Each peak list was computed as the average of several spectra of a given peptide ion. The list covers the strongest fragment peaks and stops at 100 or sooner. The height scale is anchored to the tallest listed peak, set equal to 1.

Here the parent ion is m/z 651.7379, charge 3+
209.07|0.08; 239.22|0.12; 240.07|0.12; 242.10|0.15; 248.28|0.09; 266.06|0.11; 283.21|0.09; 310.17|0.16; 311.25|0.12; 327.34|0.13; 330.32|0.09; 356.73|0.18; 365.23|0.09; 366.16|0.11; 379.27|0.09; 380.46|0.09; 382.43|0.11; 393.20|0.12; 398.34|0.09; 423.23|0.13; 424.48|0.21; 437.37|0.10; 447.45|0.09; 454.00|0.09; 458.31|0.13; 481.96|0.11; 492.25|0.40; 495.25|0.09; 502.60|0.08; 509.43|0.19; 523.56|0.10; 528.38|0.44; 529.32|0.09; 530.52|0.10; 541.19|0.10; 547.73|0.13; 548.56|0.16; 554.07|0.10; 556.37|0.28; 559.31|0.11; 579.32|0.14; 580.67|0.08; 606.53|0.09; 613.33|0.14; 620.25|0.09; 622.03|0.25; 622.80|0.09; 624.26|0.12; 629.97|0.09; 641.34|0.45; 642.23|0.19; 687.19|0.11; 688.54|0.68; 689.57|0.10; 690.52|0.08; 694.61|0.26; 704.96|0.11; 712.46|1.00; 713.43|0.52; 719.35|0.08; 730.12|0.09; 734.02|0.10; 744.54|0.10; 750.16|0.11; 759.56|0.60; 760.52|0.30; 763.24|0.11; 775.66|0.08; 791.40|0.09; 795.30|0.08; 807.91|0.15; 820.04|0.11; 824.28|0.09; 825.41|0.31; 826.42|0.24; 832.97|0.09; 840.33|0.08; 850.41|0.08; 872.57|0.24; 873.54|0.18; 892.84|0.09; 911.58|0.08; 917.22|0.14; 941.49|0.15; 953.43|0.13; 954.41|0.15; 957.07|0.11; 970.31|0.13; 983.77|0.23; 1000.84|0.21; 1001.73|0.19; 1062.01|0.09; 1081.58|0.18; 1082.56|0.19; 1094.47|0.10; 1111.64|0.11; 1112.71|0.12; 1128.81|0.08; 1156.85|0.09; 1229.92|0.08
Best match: HAGVYIALQQIAPVL[+6.0201]LLK
P(correct): 99%
Next best: none
Modifications: a heavy SILAC label on L15; Theoretical neutral mass: 1952.1918 Da; Bonds covered: 12 of 17; Order not shown by the fragments: H1-A2, P13-V14, L15-K18
Annotated peaks:
  492.25 y4
  688.54 y6
  759.56 y7
  872.57 y8
  1128.81 y10
  795.30 y14^2+
  209.07 b2
  266.06 b3
  365.23 b4
  528.38 b5
  641.34 b6
  712.46 b7
  356.73 b7^2+
  825.41 b8
  953.43 b9
  1081.58 b10
  529.32 b5 iso1
  642.23 b6 iso1
  689.57 y6 iso1
  713.43 b7 iso1
  760.52 y7 iso1

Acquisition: Organism(s): Escherichia coli. The spectra were recorded with HCD fragmentation. MS2 resolution: low (0.5 m/z tolerance).